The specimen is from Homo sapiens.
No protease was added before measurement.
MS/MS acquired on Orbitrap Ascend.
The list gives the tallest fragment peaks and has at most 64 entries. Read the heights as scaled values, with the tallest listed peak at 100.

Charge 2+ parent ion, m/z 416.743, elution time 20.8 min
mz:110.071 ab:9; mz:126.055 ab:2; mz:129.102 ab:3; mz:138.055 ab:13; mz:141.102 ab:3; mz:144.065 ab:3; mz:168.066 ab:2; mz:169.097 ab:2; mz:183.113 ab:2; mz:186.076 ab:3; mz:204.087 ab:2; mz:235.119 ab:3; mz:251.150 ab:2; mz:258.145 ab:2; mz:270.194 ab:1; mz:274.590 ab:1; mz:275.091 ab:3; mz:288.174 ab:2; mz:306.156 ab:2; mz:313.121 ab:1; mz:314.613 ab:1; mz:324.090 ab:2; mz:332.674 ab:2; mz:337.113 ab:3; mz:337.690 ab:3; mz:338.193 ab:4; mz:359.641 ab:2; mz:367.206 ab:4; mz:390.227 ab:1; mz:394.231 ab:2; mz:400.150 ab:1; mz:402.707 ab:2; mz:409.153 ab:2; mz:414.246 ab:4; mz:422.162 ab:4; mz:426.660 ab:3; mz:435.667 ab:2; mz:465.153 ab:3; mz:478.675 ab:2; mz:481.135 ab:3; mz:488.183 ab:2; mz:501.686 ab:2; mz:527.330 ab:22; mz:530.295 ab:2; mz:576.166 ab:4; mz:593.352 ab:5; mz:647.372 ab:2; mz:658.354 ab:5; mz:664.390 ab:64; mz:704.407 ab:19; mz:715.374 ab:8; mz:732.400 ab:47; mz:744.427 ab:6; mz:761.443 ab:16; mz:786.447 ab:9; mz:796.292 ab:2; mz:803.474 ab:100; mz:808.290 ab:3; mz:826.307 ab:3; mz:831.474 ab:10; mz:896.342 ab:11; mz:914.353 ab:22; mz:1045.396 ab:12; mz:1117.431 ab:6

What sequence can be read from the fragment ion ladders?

Precursor record: m/z 416.743 | charge 2+ | neutral mass 831.471 Da.

y series (read from the C-terminus; start 19.018, water plus a proton):
y ion 258.145: +239.127 = an open gap
y ion 414.246: +156.101 = R
y ion 527.330: +113.084 = L/I
y ion 664.390: +137.060 = H
y ion 761.443: +97.053 = P
From the final y ion to the full peptide (MH+): 71.04 = A

b ladder as read from the N-terminus, with a proton (1.007) as the base:
b2 169.097: +168.090 = a gap, perhaps A + P
b3 306.156: +137.059 = H

From these steps alone: APHLR[239.127 Da]. Mass does not tell L from I, so L stands for either.

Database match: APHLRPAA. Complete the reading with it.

PAA accounts for the 239.127 gap (calc. 239.127).
The peptide's calculated mass is 831.472 Da.

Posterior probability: 99%
Peak assignments: {"imm(H)": 110.071, "a2": 141.102, "b2": 169.097, "y3": 258.145, "b5^2+": 288.174, "b3": 306.156, "y4": 414.246, "y5": 527.330, "y6": 664.390, "y7": 761.443}